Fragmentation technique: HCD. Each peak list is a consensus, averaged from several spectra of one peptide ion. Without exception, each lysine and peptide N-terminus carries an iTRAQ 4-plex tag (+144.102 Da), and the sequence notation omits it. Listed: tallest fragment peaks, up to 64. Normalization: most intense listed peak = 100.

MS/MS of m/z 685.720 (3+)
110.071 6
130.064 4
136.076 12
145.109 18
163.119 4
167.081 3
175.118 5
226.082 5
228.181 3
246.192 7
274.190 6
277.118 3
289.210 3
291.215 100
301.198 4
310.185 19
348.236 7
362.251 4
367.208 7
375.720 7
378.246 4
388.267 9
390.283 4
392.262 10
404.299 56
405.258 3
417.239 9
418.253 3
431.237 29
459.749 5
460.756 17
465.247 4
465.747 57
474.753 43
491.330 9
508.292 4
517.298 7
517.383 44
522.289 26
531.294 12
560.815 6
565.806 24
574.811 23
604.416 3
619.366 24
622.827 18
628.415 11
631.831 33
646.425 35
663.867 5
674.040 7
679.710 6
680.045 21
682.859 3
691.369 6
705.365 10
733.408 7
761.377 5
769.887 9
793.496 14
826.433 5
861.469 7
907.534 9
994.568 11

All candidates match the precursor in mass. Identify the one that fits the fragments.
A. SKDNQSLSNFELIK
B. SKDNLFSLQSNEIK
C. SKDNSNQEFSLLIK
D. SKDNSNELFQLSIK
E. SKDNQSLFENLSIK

A
Per candidate, the matched b and y ions number 20 for A, 7 for B, 9 for C, 9 for D and 14 for E.

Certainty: high
Assigned peaks:
291.215 → y1
404.299 → y2
517.383 → y3
646.425 → y4
793.496 → y5
907.534 → y6
994.568 → y7
619.366 → b3
310.185 → b3^2
733.408 → b4
367.208 → b4^2
861.469 → b5
431.237 → b5^2
474.753 → b6^2
531.294 → b7^2
574.811 → b8^2
631.831 → b9^2
705.365 → b10^2
769.887 → b11^2
826.433 → b12^2
274.190 → y1-17
628.415 → y4-18
465.747 → b6-18^2
522.289 → b7-18^2
565.806 → b8-18^2
622.827 → b9-18^2
761.377 → b11-17^2
679.710 → prec-18^3
680.045 → prec-17^3
277.118 → int(FE)
145.109 → tag ion